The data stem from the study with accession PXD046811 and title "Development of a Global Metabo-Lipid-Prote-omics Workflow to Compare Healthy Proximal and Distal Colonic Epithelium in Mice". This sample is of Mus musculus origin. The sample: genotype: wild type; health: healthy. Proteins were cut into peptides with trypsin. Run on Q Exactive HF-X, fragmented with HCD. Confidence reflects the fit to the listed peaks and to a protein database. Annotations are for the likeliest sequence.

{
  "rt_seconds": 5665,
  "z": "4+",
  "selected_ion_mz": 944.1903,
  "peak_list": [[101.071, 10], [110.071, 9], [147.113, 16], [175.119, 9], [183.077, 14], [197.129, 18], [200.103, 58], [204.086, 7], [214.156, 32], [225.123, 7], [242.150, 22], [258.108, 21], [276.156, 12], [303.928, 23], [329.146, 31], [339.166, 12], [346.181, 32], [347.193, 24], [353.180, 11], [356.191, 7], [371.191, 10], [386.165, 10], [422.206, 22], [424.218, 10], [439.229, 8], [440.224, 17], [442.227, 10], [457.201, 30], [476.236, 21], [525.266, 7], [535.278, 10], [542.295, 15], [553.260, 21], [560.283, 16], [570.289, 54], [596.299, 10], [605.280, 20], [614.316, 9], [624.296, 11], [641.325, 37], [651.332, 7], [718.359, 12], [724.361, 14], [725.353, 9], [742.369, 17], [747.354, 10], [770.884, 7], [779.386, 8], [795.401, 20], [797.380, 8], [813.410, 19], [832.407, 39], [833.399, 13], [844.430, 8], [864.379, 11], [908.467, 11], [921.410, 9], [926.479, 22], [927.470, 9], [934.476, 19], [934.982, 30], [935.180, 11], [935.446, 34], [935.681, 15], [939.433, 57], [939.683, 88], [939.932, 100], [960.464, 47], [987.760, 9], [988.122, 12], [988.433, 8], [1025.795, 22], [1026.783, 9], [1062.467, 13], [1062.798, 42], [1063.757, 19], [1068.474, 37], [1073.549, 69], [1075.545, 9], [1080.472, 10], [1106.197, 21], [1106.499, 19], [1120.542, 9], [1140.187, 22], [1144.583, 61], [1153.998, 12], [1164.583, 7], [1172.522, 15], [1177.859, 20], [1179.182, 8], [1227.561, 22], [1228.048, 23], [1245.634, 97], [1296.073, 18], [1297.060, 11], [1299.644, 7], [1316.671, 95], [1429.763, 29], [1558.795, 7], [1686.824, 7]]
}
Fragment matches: precursor-NH3^4 at 939.932, precursor-H2O^4 at 939.683, y(3) at 346.181, a(2) at 214.156, y(6)-H2O^2 at 329.146, b(2) at 242.150, y(20)^2 at 1227.561, y(29)^3 at 1140.187, b(7)-H2O at 795.401, b(7) at 813.410, y(28)^3 at 1106.499, y(21)^2 at 1296.073, y(5) at 560.283, y(13)-NH3^2 at 724.361, b(3)-NH3 at 339.166, y(19)^2 at 1153.998, b(22)-NH3^2 at 1297.060, y(21)^3 at 864.379, int. AEAV at 371.191, a(1) at 101.071, y(18)^2 at 1080.472, int. VDGN at 386.165, b(13)-H2O^2 at 725.353, y(1) at 175.119, y(25)^3 at 987.760, immonium H at 110.071, y(14)^2 at 797.380, b(4)-H2O at 439.229, b(2)-NH3 at 225.123, y(10) at 1164.583, b(3) at 356.191
Best hit: QLNTIQN(deam)AEAVHFFC(cam)NYEESRGNYLVDVDGNR
Estimated probability: 50%
Alternative assignments: QLNTIQNAEAVHFFC(cam)NYEESRGNYLVDVDGNR selected as M+1 (confidence 30%); QLNTIQ(deam)NAEAVHFFC(cam)NYEESRGNYLVDVDGNR (confidence 5%)
Protein match: 4-aminobutyrate aminotransferase, mitochondrial (Abat, P61922); Taxon: Mus musculus; Observed mass: 3772.732 Da